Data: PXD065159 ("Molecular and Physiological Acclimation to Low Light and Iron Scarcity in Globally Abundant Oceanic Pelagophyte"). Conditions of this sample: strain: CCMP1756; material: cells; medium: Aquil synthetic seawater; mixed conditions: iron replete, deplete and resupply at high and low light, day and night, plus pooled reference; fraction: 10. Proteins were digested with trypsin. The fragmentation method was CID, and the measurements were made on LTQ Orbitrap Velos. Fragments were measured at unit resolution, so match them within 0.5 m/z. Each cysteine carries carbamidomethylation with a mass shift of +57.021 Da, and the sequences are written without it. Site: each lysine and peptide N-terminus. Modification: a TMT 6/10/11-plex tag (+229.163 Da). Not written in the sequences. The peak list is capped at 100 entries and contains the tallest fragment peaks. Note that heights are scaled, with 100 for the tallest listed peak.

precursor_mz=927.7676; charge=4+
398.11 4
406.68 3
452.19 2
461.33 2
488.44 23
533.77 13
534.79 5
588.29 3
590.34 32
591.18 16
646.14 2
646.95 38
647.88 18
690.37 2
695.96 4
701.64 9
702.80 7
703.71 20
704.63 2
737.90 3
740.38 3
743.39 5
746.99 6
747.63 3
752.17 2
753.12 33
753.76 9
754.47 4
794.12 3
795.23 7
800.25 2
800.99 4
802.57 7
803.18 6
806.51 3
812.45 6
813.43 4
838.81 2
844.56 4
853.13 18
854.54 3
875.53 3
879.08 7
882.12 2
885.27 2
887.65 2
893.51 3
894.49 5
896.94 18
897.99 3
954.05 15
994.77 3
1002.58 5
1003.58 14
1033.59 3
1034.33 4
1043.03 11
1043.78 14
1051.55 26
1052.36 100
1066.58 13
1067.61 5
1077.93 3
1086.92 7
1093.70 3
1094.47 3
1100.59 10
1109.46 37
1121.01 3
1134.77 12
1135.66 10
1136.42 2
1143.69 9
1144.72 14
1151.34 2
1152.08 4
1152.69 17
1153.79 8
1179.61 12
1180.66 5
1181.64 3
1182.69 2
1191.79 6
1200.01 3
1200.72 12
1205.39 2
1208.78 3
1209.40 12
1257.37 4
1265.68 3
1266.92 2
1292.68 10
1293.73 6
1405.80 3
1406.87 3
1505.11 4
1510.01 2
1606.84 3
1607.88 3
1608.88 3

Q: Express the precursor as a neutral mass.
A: 3707.041 Da, i.e. (m/z − 1.00728) × 4.

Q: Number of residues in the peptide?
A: The peptide is 27 residues long.

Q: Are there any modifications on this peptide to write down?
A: No.

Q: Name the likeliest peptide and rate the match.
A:
* ACPNACYLIISNPVNSTVPIFAETLKK: 0.99

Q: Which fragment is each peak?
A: b2 = 461.33, b7(2+) = 533.77, b8(2+) = 590.34, b9(2+) = 646.95, y15(3+) = 701.64, b5 = 743.39, y9(2+) = 753.12, y12(2+) = 896.94, y13(2+) = 954.05, y14(2+) = 1003.58, y15(2+) = 1051.55, b7 = 1066.58, b7 isotope = 1067.61, b8 = 1179.61, b8 isotope = 1180.66, y18(2+) = 1208.78, b9 = 1292.68, b9 isotope = 1293.73, b10 = 1405.80, b12 = 1606.84, b12 isotope = 1607.88

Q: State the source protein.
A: Malate dehydrogenase (PCAL00307_LOCUS5299, A0A6S8SZ53), residues 161 to 187 (other genes whose proteins hold it: 2).

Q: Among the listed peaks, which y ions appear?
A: y9, y12, y13, y14, y15 and y18.

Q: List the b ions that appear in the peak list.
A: b2, b5, b7, b8, b9, b10 and b12.